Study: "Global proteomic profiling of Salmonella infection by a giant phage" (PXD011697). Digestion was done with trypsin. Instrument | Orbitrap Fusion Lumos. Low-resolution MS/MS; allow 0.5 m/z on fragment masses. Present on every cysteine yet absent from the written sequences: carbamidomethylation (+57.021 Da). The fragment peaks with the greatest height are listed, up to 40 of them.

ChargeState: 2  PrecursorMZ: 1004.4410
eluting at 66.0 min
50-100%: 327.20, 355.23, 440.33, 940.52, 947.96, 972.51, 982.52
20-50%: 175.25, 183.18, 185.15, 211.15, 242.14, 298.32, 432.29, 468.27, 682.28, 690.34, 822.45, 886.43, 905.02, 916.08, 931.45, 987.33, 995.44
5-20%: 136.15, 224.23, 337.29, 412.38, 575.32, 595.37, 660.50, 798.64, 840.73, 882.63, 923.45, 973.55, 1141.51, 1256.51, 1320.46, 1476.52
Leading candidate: LPSGIGYDW[Dioxidation]TGM[Oxidation]SYQER (fairly confident, 85%); or anything else (doubtful, 15%)
Modifications: dioxidation on W9 and oxidation on M12
Monoisotopic mass: 2006.8680 Da
Mass error: -0.3 ppm
Matched intensity: 56%
Bonds covered: 12 of 16
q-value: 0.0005
Neutral mass: 2006.867 Da
Stretches of unproven order: G6-Y7, D8-W9, G11-M12, Q15-E16
Fragment annotation: y1 = 175.25 | y3 = 432.29 | y4 = 595.37 | y5 = 682.28 | y7 = 886.43 | y8 = 987.33 | y10 = 1320.46 | y16(2+) = 947.96 | b2 = 211.15 | b3 = 298.32 | b4 = 355.23 | b5 = 468.27 | b4-H2O = 337.29 | a2 = 183.18 | a4 = 327.20 | a5 = 440.33 | a7 or y10(2+) = 660.50 | prec-H2O(2+) = 995.44 | immonium Y = 136.15